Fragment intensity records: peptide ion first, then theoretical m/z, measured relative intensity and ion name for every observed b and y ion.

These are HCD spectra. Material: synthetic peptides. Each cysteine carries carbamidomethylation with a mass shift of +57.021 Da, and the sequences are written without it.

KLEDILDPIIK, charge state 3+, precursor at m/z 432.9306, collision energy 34
147.11; 28 y_1+ / 235.67; 19 y_4++ / 242.19; 13 b_2+ / 260.20; 56 y_2+ / 293.18; 2 y_5++ / 371.23; 16 b_3+ / 373.28; 13 y_3+ / 470.33; 100 y_4+ / 486.26; 62 b_4+ / 585.36; 33 y_5+
599.34; 69 b_5+ / 698.44; 11 y_6+ / 712.42; 6 b_6+ / 827.45; 5 b_7+

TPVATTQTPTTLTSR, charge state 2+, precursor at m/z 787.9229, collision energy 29
175.12; 50 y_1+ / 199.11; 40 b_2+ / 298.18; 48 b_3+ / 369.21; 40 b_4+ / 470.26; 22 b_5+ / 553.30; 21 y_10++ / 775.43; 100 y_7+ / 876.48; 40 y_8+ / 1004.54; 54 y_9+ / 1105.58; 64 y_10+
1206.63; 55 y_11+ / 1277.67; 65 y_12+

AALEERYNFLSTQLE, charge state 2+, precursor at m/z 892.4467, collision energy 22
143.08; 3 b_2+ / 148.06; 12 y_1+ / 256.17; 11 b_3+ / 261.14; 55 y_2+ / 385.21; 12 b_4+ / 389.20; 33 y_3+ / 490.25; 30 y_4+ / 514.25; 6 b_5+ / 547.77; 7 b_9++ / 577.28; 51 y_5+
604.31; 14 b_10++ / 647.82; 13 b_11++ / 670.35; 25 b_6+ / 690.37; 28 y_6+ / 698.35; 13 b_12++ / 762.38; 75 b_13++ / 764.87; 5 y_12++ / 818.92; 75 b_14++ / 821.41; 10 y_13++ / 833.42; 21 b_7+
837.44; 15 y_7+ / 856.93; 2 y_14++ / 947.46; 32 b_8+ / 951.48; 8 y_8+ / 1094.53; 39 b_9+ / 1114.54; 6 y_9+ / 1207.61; 100 b_10+ / 1270.64; 5 y_10+ / 1294.64; 35 b_11+ / 1395.69; 27 b_12+
1399.69; 6 y_11+ / 1523.75; 20 b_13+ / 1528.73; 3 y_12+

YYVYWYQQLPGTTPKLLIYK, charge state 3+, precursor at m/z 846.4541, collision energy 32
147.11; 5 y_1+ / 310.18; 15 y_2+ / 327.13; 99 b_2+ / 423.26; 5 y_3+ / 426.20; 35 b_3+ / 437.79; 1 y_7++ / 488.32; 1 y_8++ / 536.34; 3 y_4+ / 538.84; 1 y_9++ / 567.35; 1 y_10++
589.27; 7 b_4+ / 615.88; 26 y_11++ / 649.43; 4 y_5+ / 672.42; 7 y_12++ / 736.45; 2 y_13++ / 775.34; 5 b_5+ / 800.48; 5 y_14++ / 874.58; 13 y_7+ / 882.01; 11 y_15++ / 938.41; 2 b_6+
975.05; 5 y_16++ / 1056.58; 6 y_17++ / 1076.67; 2 y_9+ / 1106.11; 3 y_18++ / 1133.69; 6 y_10+ / 1194.53; 1 b_8+ / 1230.75; 100 y_11+ / 1343.83; 11 y_12+ / 1471.89; 4 y_13+ / 1599.95; 2 y_14+
1763.01; 1 y_15+

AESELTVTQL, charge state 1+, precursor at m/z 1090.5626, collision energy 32
201.09; 100 b_2+ / 260.16; 33 y_2+ / 288.12; 42 b_3+ / 361.21; 30 y_3+ / 417.16; 90 b_4+ / 530.25; 41 b_5+ / 631.29; 59 b_6+ / 730.36; 25 b_7+

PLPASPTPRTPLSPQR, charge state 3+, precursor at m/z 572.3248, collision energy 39
175.12; 16 y_1+ / 211.14; 20 b_2+ / 244.13; 2 y_4++ / 308.20; 1 b_3+ / 400.23; 6 y_3+ / 487.26; 4 y_4+ / 526.30; 7 y_9++ / 576.83; 2 y_10++ / 625.35; 23 y_11++ / 668.87; 36 y_12++
697.40; 7 y_6+ / 704.39; 36 y_13++ / 752.92; 100 y_14++ / 809.46; 4 y_15++ / 1018.57; 1 b_10+

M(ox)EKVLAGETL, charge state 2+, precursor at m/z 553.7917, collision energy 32
132.10; 39 y_1+ / 233.15; 100 y_2+ / 277.09; 12 b_2+ / 309.17; 1 b_5++ / 344.69; 1 b_6++ / 362.19; 1 y_3+ / 373.20; 4 b_7++ / 405.18; 11 b_3+ / 419.21; 1 y_4+ / 437.72; 12 b_8++
480.27; 2 y_9++ / 488.24; 9 b_9++ / 490.25; 2 y_5+ / 504.25; 22 b_4+ / 603.33; 1 y_6+ / 617.33; 22 b_5+ / 688.37; 23 b_6+ / 745.39; 18 b_7+ / 830.50; 2 y_8+ / 874.43; 37 b_8+
959.54; 1 y_9+ / 975.48; 6 b_9+

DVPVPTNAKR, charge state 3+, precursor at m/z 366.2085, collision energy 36
175.12; 36 y_1+ / 187.63; 1 y_3++ / 215.10; 5 b_2+ / 244.65; 1 y_4++ / 295.17; 7 y_5++ / 303.21; 6 y_2+ / 343.70; 40 y_6++ / 374.25; 11 y_3+ / 393.24; 1 y_7++ / 488.29; 37 y_4+
589.34; 66 y_5+ / 686.39; 100 y_6+ / 785.46; 3 y_7+

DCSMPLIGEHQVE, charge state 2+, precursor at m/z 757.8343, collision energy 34
148.06; 52 y_1+ / 247.13; 5 y_2+ / 276.06; 58 b_2+ / 363.10; 99 b_3+ / 511.27; 9 y_9++ / 512.25; 38 y_4+ / 641.29; 9 y_5+ / 698.31; 41 y_6+ / 811.39; 26 y_7+ / 924.48; 7 y_8+
1021.53; 100 y_9+ / 1152.57; 5 y_10+ / 1239.60; 11 y_11+